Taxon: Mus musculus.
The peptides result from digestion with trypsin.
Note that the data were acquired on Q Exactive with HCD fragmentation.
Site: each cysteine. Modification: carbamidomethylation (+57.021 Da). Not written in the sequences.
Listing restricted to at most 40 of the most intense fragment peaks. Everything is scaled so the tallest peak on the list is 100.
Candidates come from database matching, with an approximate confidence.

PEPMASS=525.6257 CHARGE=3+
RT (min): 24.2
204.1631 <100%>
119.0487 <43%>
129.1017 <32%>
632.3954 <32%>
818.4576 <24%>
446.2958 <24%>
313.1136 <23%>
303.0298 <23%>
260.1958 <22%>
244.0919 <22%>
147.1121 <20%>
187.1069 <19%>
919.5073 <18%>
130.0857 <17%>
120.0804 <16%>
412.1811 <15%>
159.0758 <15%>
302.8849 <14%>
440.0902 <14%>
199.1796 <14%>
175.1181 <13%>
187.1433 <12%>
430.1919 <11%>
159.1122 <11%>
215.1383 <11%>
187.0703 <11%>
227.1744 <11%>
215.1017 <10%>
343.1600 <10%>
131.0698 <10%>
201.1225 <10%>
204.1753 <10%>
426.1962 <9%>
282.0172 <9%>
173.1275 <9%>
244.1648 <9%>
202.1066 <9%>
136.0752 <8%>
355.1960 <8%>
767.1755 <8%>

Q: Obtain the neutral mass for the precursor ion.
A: Mass (neutral) 1573.855 Da, computed as (m/z − 1.00728) × 3.

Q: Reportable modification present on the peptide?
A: No, none.

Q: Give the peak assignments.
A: y1 +K (147.1121), y2 +I (260.1958), y4 +SV (446.2958), y6 +SV (632.3954), y8 +GE (818.4576), y9 +T (919.5073), b2 +VD (215.1017), b3 +Q (343.1600), b4 +S (430.1919), y1-H2O (129.1017), y1-NH3 (130.0857), y4-NH3++ (215.1383), b4-H2O (412.1811), a2 (187.1069)

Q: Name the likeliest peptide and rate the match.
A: VDQSILTGESVSVIK, probability 0.99

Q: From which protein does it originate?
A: Sarcoplasmic/endoplasmic reticulum calcium ATPase 1 (Atp2a1, Q8R429), residues 175 to 189 (other genes whose proteins hold it: 1).

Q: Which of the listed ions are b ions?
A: b2, b3 and b4.

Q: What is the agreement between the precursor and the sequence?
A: Error in ppm: -0.7 (calculated m/z 525.6260).